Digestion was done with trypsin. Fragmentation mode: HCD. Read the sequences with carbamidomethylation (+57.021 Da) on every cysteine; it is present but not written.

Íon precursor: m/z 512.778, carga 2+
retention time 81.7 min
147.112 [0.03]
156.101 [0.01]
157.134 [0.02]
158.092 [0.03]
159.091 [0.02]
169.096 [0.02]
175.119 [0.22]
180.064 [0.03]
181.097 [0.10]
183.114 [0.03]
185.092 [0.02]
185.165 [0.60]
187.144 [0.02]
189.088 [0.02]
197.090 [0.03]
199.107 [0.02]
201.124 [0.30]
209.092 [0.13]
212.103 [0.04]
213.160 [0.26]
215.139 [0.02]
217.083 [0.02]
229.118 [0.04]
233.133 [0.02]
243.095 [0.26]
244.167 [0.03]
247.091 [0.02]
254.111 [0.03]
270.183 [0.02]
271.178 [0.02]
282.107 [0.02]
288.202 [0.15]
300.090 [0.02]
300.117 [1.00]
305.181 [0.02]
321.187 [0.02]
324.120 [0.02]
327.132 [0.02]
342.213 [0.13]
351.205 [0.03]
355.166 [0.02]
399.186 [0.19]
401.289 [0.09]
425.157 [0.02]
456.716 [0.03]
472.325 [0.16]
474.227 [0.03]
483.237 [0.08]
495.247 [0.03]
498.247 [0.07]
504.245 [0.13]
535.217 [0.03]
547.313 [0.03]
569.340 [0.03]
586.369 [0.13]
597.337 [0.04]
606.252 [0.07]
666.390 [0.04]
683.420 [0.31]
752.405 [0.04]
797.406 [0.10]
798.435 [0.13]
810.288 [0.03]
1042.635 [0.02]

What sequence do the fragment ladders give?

Neutral mass 1023.541 Da (precursor m/z 512.778, 2+).

y series, C-terminal residue first, counted from water plus a proton (19.018):
y1 175.119: +156.101 = R
y2 288.202: +113.083 = L/I
y3 401.289: +113.087 = L/I
y4 472.325: +71.036 = A
y5 586.369: +114.044 = N
y6 683.420: +97.051 = P
The whole peptide (MH+) lies 341.13 above the last y ion, matching a gap, left open

The steps fix [gap 341.13]PNALLR, where a mass stands for residues that they leave open. Mass does not tell L from I, so L stands for either.

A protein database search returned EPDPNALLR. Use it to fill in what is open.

The gap of 341.13 is EPD, calculated 341.122.
Peptide mass: 1023.535 Da (calculated).

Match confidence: 90%
Fragment matches:
mz,ion
158.092,y1-NH3
175.119,y1
199.107,a2
209.092,b2-H2O
271.178,y2-NH3
288.202,y2
324.120,b3-H2O
327.132,internal-DPN
342.213,y6++
401.289,y3
472.325,y4
535.217,b5-H2O
569.340,y5-NH3
586.369,y5
606.252,b6-H2O
666.390,y6-NH3
683.420,y6